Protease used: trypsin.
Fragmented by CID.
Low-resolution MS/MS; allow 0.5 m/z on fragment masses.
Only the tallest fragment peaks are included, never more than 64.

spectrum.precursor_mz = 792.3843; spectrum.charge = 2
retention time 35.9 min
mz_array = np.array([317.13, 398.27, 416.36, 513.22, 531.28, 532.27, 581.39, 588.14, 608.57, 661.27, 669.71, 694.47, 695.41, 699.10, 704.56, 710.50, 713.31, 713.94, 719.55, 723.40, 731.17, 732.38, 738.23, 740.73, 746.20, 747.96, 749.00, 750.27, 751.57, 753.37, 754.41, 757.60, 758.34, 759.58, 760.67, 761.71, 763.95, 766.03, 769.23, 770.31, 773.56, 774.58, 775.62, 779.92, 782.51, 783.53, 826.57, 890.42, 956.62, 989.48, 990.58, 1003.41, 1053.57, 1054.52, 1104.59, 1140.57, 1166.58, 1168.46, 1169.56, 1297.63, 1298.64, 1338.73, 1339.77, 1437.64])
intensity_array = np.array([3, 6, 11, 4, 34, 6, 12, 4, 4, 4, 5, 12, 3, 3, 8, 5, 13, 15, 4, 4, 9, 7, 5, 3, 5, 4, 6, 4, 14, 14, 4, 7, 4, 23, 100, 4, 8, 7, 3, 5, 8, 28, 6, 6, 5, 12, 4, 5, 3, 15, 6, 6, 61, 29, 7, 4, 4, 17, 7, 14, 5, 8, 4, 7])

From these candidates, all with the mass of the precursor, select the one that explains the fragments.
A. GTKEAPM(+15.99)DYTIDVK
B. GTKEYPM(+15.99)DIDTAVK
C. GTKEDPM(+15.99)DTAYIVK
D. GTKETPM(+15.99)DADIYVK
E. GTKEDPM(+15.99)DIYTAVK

E - GTKEDPM(+15.99)DIYTAVK.

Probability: 99%
Annotation:
y3	317.13
y5	581.39
y6	694.47
y8	956.62
y9	1053.57
y10	1168.46
y11	1297.63
y12++	713.31
y13++	763.95
b4	416.36
b5	531.28
b8	890.42
b9	1003.41
b10	1166.58
b12	1338.73
b13	1437.64
b4-H2O	398.27
b5-H2O	513.22
b7-NH3	758.34
prec-H2O++	783.53
b5 13C	532.27
y6 13C	695.41
y9 13C	1054.52
y10 13C	1169.56
y11 13C	1298.64
b12 13C	1339.77